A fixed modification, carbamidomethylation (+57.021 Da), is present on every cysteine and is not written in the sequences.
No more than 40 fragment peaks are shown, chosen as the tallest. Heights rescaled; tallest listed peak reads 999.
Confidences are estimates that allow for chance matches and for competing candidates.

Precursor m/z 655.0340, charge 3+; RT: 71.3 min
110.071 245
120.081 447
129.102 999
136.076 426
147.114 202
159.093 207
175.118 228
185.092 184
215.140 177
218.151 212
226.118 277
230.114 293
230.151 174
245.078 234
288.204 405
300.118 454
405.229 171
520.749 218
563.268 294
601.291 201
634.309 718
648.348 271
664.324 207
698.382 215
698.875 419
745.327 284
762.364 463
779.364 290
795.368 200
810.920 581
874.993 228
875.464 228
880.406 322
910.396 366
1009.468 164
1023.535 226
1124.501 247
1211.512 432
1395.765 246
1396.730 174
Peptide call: LTKPQPFKDFLCISLR
Assignment confidence: strong
Modifications: only the fixed ones
Elemental formula: C91H147N23O23S
Monoisotopic mass: 1962.0761 Da
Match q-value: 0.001
Protein: F-box only protein 38 (Fbxo38, Q8BMI0)
Measured neutral mass: 1962.080 Da
Order not shown by the fragments: L1-T2, P4-Q5, P6-K8, D9-L11, C12-S14
Fragment assignments:
110.071 245 ?
120.081 447 Imm-F
129.102 999 ?
136.076 426 ?
147.114 202 ?
159.093 207 ?
175.118 228 y1
185.092 184 ?
215.140 177 b2
218.151 212 ?
226.118 277 ?
230.114 293 ?
230.151 174 ?
245.078 234 ?
288.204 405 y2
300.118 454 ?
405.229 171 ?
520.749 218 ?
563.268 294 ?
601.291 201 ?
634.309 718 ?
648.348 271 y5
664.324 207 ?
698.382 215 y11(2+)
698.875 419 ?
745.327 284 ?
762.364 463 ?
779.364 290 ?
795.368 200 ?
810.920 581 y13(2+)
874.993 228 y14(2+)
875.464 228 ?
880.406 322 ?
910.396 366 ?
1009.468 164 ?
1023.535 226 y8
1124.501 247 ?
1211.512 432 ?
1395.765 246 y11
1396.730 174 ?
Probable co-eluting peptide: TQLEELEDELQATEDAK (3+), giving y1 147.114, y2 218.151, b2 230.114, y5 563.268, b5 601.291, y6 634.309, y7 762.364

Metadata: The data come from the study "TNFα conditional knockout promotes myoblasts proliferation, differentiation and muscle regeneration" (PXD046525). Taxonomy: Mus musculus. Sample details: material: primary myoblasts; genotype: floxed control (Tnf flox); time: 2 days differentiation; extract: nuclear protein fraction. The proteins were cleaved with trypsin. Data were collected with HCD fragmentation on Orbitrap Exploris 480.